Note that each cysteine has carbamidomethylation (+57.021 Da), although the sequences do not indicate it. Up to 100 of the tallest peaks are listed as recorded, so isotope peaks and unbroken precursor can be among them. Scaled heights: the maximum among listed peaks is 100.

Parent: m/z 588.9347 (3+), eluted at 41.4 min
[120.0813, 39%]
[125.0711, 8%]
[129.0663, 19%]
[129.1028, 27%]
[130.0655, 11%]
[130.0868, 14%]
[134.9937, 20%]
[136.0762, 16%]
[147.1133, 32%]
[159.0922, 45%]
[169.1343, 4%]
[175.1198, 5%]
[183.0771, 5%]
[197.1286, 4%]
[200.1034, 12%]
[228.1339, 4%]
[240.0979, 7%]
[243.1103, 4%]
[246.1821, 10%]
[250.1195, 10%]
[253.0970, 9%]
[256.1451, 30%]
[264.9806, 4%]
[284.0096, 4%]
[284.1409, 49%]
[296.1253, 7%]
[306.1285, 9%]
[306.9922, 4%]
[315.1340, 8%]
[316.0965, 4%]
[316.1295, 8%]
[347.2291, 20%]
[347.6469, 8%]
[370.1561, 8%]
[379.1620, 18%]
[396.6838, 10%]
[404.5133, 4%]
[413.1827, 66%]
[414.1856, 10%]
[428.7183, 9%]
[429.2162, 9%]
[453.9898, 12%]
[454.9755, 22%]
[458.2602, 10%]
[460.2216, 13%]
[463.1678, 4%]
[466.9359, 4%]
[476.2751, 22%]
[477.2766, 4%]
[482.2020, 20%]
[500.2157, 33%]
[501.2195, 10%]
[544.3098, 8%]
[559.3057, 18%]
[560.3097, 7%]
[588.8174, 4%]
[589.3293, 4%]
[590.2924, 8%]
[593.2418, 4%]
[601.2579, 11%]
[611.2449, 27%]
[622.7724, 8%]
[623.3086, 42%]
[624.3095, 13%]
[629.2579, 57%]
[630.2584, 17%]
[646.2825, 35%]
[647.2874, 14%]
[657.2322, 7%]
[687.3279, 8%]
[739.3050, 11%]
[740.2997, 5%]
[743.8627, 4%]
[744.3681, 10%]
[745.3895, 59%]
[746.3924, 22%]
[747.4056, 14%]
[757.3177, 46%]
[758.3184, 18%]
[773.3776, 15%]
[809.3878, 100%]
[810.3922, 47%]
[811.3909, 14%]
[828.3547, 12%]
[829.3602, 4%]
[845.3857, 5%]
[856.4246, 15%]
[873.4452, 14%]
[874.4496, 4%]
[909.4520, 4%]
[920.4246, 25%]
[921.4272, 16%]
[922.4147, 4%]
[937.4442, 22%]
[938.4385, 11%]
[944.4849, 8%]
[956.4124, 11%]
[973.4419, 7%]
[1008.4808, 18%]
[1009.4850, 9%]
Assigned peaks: y1-H2O at 129.10 | y1-NH3 at 130.09 | y1 at 147.11 | imm. W at 159.09 | QA internal at 200.10 | y2 at 246.18 | a2 at 256.15 | b2 at 284.14 | WE internal at 316.13 | y3 at 347.23 | y6-NH3++ at 396.68 | b3 at 413.18 | b3 13C at 414.19 | y4-H2O at 458.26 | y7-H2O++ at 460.22 | WM(ox)E internal at 463.17 | y4 at 476.28 | y4 13C at 477.28 | b4-H2O at 482.20 | b4 at 500.22 | b4 13C at 501.22 | b5-H2O at 611.24 | y5 at 623.31 | y5 13C at 624.31 | b5 at 629.26 | b5 13C at 630.26 | b6-H2O at 739.31 | y6-CH4SO at 745.39 | y6-CH4SO 13C at 746.39 | b6 at 757.32 | b6 13C at 758.32 | y6 at 809.39 | y6 13C at 810.39 | y6 13C2 at 811.39 | b7 at 828.35 | b7 13C at 829.36 | y7-CH4SO at 873.45 | y7-CH4SO 13C at 874.45 | y7-NH3 at 920.42 | y7-NH3 13C at 921.43 | y7 at 937.44 | y8-CH4SO at 944.48 | b8 at 956.41 | y8 at 1008.48 | y8 13C at 1009.49
Assignment: PWESEQAQWM(ox)ETVK
Estimated confidence: 0.99
PTMs: oxidation on M10
Bond coverage: 12 of 13

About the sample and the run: Species sampled: Homo sapiens. The method of fragmentation was HCD.